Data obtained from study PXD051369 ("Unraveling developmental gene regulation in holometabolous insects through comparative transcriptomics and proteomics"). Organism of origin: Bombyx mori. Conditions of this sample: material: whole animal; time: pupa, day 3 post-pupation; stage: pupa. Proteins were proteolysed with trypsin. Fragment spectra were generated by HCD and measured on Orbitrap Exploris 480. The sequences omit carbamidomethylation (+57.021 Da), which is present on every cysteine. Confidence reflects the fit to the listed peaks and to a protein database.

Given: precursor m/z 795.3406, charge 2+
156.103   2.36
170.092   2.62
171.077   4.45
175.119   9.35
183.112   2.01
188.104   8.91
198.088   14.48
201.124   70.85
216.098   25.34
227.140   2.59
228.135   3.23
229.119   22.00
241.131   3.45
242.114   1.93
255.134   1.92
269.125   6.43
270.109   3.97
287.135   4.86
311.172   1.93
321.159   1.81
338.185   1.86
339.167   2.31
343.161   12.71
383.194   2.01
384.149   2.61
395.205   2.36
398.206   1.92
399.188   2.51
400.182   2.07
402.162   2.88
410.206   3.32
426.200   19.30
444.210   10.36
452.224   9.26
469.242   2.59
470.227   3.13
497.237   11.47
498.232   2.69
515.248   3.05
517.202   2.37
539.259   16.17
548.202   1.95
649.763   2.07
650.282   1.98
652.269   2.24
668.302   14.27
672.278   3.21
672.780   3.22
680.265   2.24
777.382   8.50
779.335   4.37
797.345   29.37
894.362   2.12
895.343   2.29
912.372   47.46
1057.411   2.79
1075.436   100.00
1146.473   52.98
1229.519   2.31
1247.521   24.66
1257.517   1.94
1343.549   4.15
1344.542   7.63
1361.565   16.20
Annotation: 175.12 -> y(1), 338.19 -> y(2), 395.21 -> y(3), 452.22 -> y(4), 539.26 -> y(5), 668.30 -> y(6), 797.35 -> y(7), 912.37 -> y(8), 1075.44 -> y(9), 1146.47 -> y(10), 1247.52 -> y(11), 1361.57 -> y(12), 229.12 -> b(2), 343.16 -> b(3), 444.21 -> b(4), 515.25 -> b(5), 321.16 -> y(2)-NH3, 779.34 -> y(7)-H2O, 894.36 -> y(8)-H2O, 895.34 -> y(8)-NH3, 1229.52 -> y(11)-H2O, 1343.55 -> y(12)-H2O, 1344.54 -> y(12)-NH3, 672.28 -> y(12)-H2O++, 426.20 -> b(4)-H2O, 497.24 -> b(5)-H2O, 201.12 -> a(2), 188.10 -> NT-CO internal, 198.09 -> NT-H2O internal, 216.10 -> NT internal, 228.14 -> IN internal, 269.13 -> NTA-H2O internal, 287.14 -> NTA internal, 672.78 -> y(12)-H2O++ 13C
Rank 1: DINTAYDEESGGYR - 0.99
Modified residues: none
Chemical formula: C66H96N18O28
Theoretical neutral mass: 1588.6641 Da
Share of listed intensity explained: 87%
Bond coverage: 12 of 13
Measured neutral mass: 1588.667 Da
Cleavage: one end was not made by the enzyme
Residues whose order the peaks leave open: D1-I2